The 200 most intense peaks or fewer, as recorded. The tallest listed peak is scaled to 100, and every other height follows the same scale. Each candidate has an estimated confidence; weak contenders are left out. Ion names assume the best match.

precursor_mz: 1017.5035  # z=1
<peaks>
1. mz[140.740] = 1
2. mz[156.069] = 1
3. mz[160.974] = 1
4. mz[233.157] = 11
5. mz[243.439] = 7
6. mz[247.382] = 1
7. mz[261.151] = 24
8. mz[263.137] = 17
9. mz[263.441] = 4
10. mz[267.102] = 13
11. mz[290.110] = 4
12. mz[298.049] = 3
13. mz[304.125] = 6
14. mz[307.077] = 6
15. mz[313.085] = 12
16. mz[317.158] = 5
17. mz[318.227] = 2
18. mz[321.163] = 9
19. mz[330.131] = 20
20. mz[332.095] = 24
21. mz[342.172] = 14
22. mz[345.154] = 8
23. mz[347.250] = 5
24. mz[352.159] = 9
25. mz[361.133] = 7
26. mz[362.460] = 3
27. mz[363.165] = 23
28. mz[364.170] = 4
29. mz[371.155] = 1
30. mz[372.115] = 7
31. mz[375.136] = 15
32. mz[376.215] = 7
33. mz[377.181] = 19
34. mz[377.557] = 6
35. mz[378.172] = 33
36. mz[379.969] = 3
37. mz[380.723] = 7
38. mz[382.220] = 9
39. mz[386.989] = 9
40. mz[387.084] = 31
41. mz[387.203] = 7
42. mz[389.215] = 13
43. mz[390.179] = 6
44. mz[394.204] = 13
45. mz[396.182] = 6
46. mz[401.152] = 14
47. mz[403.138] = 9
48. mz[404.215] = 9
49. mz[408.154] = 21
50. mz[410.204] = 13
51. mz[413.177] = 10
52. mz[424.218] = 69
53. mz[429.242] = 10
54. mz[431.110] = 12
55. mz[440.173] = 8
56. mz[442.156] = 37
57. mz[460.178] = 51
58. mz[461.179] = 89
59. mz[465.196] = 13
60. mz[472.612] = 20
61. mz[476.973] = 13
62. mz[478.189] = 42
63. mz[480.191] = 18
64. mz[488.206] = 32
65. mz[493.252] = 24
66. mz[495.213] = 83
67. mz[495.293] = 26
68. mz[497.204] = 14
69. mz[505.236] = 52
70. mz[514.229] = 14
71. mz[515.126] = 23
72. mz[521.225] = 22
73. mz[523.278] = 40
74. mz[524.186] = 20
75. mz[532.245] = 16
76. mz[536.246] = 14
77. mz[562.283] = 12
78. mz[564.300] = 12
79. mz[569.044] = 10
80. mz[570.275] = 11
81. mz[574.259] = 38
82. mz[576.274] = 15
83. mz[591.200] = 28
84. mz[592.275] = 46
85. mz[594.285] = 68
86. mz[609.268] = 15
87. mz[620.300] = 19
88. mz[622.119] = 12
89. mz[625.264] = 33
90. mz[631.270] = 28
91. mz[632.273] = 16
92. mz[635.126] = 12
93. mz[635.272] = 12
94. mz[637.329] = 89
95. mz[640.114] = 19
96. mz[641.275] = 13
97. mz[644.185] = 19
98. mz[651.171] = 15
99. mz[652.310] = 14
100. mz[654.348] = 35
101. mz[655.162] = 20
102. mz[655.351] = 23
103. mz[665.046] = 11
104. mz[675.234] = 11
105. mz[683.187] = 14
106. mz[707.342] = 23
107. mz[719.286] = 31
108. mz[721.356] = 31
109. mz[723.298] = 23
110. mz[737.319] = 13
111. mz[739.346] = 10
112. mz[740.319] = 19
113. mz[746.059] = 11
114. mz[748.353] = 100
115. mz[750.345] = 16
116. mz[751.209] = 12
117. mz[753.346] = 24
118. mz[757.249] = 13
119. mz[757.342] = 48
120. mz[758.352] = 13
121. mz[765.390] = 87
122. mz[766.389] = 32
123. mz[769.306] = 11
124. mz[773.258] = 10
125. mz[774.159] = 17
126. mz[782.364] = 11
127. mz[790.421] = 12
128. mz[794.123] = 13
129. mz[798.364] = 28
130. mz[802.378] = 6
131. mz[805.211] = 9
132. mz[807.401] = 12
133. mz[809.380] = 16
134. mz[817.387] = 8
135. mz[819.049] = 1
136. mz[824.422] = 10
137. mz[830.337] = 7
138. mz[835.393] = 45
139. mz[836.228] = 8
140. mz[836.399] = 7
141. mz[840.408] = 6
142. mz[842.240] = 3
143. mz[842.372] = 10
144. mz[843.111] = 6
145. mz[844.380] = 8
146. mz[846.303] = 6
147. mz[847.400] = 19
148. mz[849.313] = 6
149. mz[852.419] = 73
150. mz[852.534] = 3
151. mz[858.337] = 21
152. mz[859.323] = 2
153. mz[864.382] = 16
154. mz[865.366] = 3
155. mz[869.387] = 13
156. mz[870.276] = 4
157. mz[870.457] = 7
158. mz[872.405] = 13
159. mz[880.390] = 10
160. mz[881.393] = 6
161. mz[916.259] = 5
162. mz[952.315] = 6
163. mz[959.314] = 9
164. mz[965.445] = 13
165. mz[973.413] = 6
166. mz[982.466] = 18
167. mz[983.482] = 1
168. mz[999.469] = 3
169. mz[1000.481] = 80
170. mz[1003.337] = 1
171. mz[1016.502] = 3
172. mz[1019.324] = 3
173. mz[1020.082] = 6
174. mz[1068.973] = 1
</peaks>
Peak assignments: 495.21 -> y4; 594.29 -> y5; 757.34 -> y6; 261.15 -> b2; 424.22 -> b3; 523.28 -> b4; 637.33 -> b5; 765.39 -> b6; 852.42 -> b7; 363.17 -> y3-H2O; 478.19 -> y4-NH3; 576.27 -> y5-H2O; 739.35 -> y6-H2O; 740.32 -> y6-NH3; 620.30 -> b5-NH3; 748.35 -> b6-NH3; 835.39 -> b7-NH3; 233.16 -> a2; 495.29 -> a4; 824.42 -> a7; 999.47 -> p-H2O; 1000.48 -> p-NH3; 330.13 -> int NQS; 342.17 -> int VNQ; 376.22 -> int IYV; 377.18 -> int YVN; 505.24 -> int YVNQ; 364.17 -> y3-H2O isotope; 758.35 -> y6 isotope; 766.39 -> b6 isotope; 836.40 -> b7-NH3 isotope
Peptide: FIYVNQSF, near certain
Formula: C50H68N10O13 | Precursor mass error: -0.5 ppm | Explained intensity: 38% | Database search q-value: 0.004 | Organism: Homo sapiens | Precursor neutral mass: 1016.496 Da

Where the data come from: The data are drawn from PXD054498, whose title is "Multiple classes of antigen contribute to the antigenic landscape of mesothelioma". The sample was sourced from Homo sapiens. Sample details: material: pleural effusion cells; clinical group: epithelioid malignant pleural mesothelioma; extract: HLA class I peptides (W6/32 immunoprecipitation). No protease was used to prepare these peptides. The measurements were made on Bruker Daltonics timsTOF series.